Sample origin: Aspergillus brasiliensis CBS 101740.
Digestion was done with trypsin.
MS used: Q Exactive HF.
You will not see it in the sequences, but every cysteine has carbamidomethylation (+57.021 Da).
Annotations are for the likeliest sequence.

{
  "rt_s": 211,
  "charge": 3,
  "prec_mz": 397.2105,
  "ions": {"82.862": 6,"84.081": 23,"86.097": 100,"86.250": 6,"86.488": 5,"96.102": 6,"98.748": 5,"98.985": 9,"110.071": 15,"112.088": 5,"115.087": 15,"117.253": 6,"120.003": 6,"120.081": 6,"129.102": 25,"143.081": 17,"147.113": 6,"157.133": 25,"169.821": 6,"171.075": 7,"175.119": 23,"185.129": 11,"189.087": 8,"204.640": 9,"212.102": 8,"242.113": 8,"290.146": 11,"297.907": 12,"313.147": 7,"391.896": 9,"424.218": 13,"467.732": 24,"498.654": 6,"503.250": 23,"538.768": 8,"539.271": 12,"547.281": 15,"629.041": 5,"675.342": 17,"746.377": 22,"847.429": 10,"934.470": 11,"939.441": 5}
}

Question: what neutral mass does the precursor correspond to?
Mass (neutral) 1188.610 Da, computed as (m/z − 1.00728) × 3.

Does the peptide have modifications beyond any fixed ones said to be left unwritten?
No, nothing to report.

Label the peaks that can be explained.
175.119 is y1 +R | 290.146 is y2 +D | 547.281 is y4 +KE | 675.342 is y5 +Q | 746.377 is y6 +A | 847.429 is y7 +T | 424.218 is y7^2 | 934.470 is y8 +S | 467.732 is y8^2 | 503.250 is y9^2 +A | 538.768 is y10^2 +A | 185.129 is b2 +IA | 157.133 is a2 | 115.087 is int. AA-CO | 143.081 is int. AA | 171.075 is int. ST-H2O | 189.087 is int. ST | 84.081 is Imm-K-NH3 | 86.097 is Imm-L/I | 112.088 is Imm-R-NH3

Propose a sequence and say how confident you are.
IAASTAQKEDR
Estimated probability: 0.99

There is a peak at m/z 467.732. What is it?
Identity of m/z 467.732: y8^2 - the last 8 residues (STAQKEDR), charge 2+.

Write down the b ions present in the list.
b2.

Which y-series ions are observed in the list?
y1, y2, y4, y5, y6, y7, y8, y9 and y10.